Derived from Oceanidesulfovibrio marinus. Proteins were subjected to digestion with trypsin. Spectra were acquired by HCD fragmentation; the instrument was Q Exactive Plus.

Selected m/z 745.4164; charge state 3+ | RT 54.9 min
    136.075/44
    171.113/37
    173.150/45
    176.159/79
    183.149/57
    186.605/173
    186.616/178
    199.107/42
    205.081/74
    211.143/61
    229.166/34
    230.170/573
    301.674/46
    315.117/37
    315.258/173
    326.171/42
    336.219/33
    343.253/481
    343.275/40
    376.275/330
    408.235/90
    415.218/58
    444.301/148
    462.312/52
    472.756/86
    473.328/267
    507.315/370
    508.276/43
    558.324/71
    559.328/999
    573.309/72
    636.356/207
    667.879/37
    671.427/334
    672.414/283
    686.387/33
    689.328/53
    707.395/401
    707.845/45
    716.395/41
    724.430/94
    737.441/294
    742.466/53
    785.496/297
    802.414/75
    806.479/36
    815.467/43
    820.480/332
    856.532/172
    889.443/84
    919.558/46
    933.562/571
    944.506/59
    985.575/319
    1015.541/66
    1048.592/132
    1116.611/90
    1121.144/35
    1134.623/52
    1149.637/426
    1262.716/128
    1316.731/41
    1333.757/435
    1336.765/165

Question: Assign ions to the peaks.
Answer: y1 at 376.275, y2 at 473.328, y4 at 671.427, y4++ at 336.219, y5 at 742.466, b1 at 343.253, b4 at 716.395, b5 at 815.467, b6 at 944.506, b7 at 1015.541, a1 at 315.258, imm. Y at 136.075, intact tag at 230.170

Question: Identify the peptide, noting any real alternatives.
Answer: [+229.1629]-LQNMVEALSNYAPTPK[+229.1629], 99%

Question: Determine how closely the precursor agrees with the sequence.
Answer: The theoretical m/z is 745.4134, which gives an error of +4.1 ppm.

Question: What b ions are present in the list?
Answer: b1, b4, b5, b6 and b7.

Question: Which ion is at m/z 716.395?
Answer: m/z 716.395 corresponds to b4, i.e. the first 4 residues (LQNM), charge 1+.

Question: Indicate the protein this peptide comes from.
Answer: histidine kinase (DQK91_16685, A0A6P1ZCE0), residues 165 to 180; number of other genes with the same peptide: 1.